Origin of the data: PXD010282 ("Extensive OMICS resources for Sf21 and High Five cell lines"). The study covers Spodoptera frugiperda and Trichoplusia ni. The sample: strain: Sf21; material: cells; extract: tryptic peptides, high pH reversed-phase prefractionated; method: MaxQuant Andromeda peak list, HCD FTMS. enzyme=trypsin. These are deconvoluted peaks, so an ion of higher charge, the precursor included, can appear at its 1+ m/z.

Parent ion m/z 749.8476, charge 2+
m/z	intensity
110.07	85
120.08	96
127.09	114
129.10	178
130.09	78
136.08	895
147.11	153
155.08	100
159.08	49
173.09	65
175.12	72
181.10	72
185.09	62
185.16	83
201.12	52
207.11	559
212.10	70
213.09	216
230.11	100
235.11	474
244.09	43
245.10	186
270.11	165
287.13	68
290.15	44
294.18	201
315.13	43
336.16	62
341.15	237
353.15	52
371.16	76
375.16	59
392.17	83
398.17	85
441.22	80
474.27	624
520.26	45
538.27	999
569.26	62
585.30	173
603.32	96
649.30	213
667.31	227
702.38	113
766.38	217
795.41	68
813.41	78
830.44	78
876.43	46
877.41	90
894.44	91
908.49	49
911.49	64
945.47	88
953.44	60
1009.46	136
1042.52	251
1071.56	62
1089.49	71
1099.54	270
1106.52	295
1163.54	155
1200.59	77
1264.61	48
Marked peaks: 147.11 -> y1, 294.18 -> y2, 441.22 -> y3, 538.27 -> y4, 667.31 -> y5, 766.38 -> y6, 894.44 -> y7, 1009.46 -> y8, 1106.52 -> y9, 1163.54 -> y10, 235.11 -> b2, 336.16 -> b3, 129.10 -> y1-H2O, 130.09 -> y1-NH3, 474.27 -> y4-CH4SO, 520.26 -> y4-H2O, 603.32 -> y5-CH4SO, 649.30 -> y5-H2O, 702.38 -> y6-CH4SO, 830.44 -> y7-CH4SO, 876.43 -> y7-H2O, 877.41 -> y7-NH3, 945.47 -> y8-CH4SO, 1042.52 -> y9-CH4SO, 1089.49 -> y9-NH3, 1099.54 -> y10-CH4SO, 1200.59 -> y11-CH4SO, 375.16 -> b4-H2O, 207.11 -> a2, 127.09 -> int(GP-CO), 155.08 -> int(GP), 159.08 -> int(TG), 173.09 -> int(AT), 185.09 -> int(PD-CO), 212.10 -> int(ATG-H2O), 213.09 -> int(PD), 230.11 -> int(ATG), 244.09 -> int(DQ), 245.10 -> int(PM[+15.9949]), 270.11 -> int(GPD), 341.15 -> int(PDQ), 371.16 -> int(TGPD), 392.17 -> int(PM[+15.9949]F), 398.17 -> int(GPDQ), 569.26 -> int(PDQVE), 120.08 -> imm(F), 136.08 -> imm(Y)
Possible identities:
* YATGPDQVEPM[+15.9949]FK, 0.99
Monoisotopic mass: 1497.6810 Da | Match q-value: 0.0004 | Residues whose order the peaks leave open: Y1-A2